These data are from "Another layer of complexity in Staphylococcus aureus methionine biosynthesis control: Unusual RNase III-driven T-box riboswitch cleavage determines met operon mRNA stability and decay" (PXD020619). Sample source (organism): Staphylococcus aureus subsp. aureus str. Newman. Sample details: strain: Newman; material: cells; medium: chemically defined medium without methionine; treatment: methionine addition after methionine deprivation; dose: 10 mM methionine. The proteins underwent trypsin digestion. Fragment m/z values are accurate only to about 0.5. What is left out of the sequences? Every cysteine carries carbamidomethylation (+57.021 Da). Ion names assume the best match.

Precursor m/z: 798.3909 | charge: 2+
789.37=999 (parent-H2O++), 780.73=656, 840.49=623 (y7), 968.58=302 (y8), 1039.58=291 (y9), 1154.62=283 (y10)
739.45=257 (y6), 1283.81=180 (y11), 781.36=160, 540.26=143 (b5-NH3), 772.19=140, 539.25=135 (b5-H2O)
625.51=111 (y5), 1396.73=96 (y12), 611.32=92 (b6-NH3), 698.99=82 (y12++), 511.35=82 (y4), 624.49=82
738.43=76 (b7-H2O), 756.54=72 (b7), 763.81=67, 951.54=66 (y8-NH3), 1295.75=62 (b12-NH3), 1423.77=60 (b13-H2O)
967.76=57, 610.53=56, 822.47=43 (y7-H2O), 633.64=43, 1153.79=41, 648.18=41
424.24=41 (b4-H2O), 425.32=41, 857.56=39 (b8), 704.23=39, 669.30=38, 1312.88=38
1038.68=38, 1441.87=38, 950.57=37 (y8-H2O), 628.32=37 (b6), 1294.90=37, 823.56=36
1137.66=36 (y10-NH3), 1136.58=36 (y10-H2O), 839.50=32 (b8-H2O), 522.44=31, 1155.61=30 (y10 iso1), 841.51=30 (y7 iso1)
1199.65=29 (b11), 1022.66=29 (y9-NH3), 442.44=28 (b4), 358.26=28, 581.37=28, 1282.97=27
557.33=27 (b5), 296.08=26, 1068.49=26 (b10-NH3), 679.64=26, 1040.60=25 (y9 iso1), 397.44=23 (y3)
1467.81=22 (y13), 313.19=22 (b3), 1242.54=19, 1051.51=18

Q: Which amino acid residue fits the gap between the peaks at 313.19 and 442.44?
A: The gap is 129.25, which matches glutamate (E), residue mass 129.04.

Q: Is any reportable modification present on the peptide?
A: Yes, it is modified: a heavy SILAC label on K14.

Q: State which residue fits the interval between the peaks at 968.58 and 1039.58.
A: That is a gap of 71.00, so it matches alanine (A) (residue mass 71.04).

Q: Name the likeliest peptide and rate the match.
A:
- QALEDAQTNNNLEK[+8.0142] (firm, 99%)

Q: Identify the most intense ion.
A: m/z: 789.37 | Ion: parent-H2O++ | Description: the whole peptide after loss of water